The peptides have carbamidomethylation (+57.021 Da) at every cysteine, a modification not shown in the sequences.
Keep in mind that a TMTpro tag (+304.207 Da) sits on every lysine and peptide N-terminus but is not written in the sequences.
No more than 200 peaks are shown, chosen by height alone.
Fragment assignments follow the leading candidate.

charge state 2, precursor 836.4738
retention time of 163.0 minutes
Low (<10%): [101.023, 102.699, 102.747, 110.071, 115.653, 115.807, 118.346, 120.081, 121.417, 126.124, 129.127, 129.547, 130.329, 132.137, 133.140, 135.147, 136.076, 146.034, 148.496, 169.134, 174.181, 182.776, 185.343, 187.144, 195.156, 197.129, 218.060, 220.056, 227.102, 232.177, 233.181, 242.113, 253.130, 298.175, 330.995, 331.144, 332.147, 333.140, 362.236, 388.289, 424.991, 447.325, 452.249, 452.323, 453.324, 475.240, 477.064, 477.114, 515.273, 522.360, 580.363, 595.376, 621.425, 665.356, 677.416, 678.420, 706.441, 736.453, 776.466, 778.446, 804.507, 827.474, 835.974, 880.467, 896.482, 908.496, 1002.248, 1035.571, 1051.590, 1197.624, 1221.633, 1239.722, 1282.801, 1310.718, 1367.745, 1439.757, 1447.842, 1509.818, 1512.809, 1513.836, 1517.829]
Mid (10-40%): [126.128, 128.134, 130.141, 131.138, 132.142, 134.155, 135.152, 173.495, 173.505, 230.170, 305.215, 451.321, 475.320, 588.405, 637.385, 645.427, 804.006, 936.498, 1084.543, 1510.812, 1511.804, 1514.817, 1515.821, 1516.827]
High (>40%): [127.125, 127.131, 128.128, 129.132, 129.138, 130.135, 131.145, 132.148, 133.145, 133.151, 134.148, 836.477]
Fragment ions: 451.321: y1+ +K, 580.363: y2+ +E, 637.385: y3+ +G, 736.453: y4+ +V, 896.482: y5+ +C, 1084.543: y7+ +GM, 1197.624: y8+ +L, 1310.718: y9+ +L, 362.236: b1+ +G, 475.320: b2+ +L, 588.405: b3+ +L, 645.427: b4+ +G, 776.466: b5+ +M, 936.498: b6+ +C, 1035.571: b7+ +V, 1221.633: b9+ +GE, 447.325: a2+, 827.474: p-H2O++, 836.477: p++, 305.215: cleaved tag, 126.124: tag reporter, 126.128: tag reporter, 127.125: tag reporter, 127.131: tag reporter, 128.128: tag reporter, 128.134: tag reporter, 129.127: tag reporter, 129.132: tag reporter, 129.138: tag reporter, 130.135: tag reporter, 130.141: tag reporter, 131.138: tag reporter, 131.145: tag reporter, 132.137: tag reporter, 132.142: tag reporter, 132.148: tag reporter, 133.140: tag reporter, 133.145: tag reporter, 133.151: tag reporter, 134.148: tag reporter, 134.155: tag reporter, 135.147: tag reporter, 135.152: tag reporter, 452.323: y1+ 13C, 453.324: y1+ 13C2
Ranking:
- GLLGMCVGEK 0.99
PTMs: only the fixed ones
Mass error: -0.9 ppm
Explained intensity: 74%
Cleavages seen: 9 of 9
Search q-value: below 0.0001
Protein match: Peptidyl-prolyl cis-trans isomerase FKBP9 (Fkbp9, Q9Z247)
Location: 209-218
Species: Mus musculus
Neutral mass: 1670.933 Da
Residues whose order the peaks leave open: none

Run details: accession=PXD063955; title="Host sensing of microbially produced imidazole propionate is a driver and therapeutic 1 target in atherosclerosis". The sample material stems from Mus musculus. Digest: trypsin. Data were collected with HCD fragmentation on Orbitrap Fusion.